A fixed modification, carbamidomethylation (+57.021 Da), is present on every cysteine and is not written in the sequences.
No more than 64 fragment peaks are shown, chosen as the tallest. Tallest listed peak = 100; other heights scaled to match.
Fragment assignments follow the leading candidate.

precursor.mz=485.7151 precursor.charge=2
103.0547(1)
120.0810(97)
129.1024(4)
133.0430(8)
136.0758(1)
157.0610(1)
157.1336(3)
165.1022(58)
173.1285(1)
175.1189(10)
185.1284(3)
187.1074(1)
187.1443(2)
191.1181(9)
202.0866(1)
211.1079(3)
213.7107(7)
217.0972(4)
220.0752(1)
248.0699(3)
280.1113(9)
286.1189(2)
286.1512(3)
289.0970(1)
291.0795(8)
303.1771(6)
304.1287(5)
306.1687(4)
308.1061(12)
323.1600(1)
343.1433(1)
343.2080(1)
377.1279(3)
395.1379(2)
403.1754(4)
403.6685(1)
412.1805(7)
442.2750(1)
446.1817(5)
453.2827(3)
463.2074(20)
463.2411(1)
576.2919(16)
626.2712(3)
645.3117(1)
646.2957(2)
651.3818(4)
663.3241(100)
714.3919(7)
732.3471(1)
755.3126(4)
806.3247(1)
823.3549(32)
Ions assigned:
y(1) +R 175.1189
y(2) +Q 303.1771
y(3) +C 463.2074
y(4) +L 576.2919
y(5) +S 663.3241
y(6) +C 823.3549
y(6) 2+ 412.1805
b(2) +FC 308.1061
b(3) +S 395.1379
y(2)-NH3 286.1512
y(3)-NH3 446.1817
y(5)-H2O 645.3117
y(5)-NH3 646.2957
y(5)-H2O 2+ 323.1600
y(6)-NH3 806.3247
y(6)-H2O 2+ 403.1754
y(6)-NH3 2+ 403.6685
b(3)-H2O 377.1279
a(2) 280.1113
int CS-CO 220.0752
int CS 248.0699
int CQ 289.0970
immonium F 120.0810
immonium C(cam) 133.0430
Peptide call: FCSLCQR 99%
Elemental formula: C39H63N13O12S2; Explained intensity: 70%; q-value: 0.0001; Protein match: rRNA N(6)-adenosine-methyltransferase ZCCHC4 (Zcchc4, Q8BKW4); Position in protein: 377-383; Precursor neutral mass: 969.416 Da; Residues whose order the peaks leave open: none

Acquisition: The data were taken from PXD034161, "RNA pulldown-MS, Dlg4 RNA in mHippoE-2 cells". The material is from Mus musculus. Experimental condition: strain: mHippoE-2; material: hippocampal cell line lysate; extract: RNA pulldown, streptavidin-agarose, biotin elution. Digested with trypsin. Data were collected on Q Exactive HF.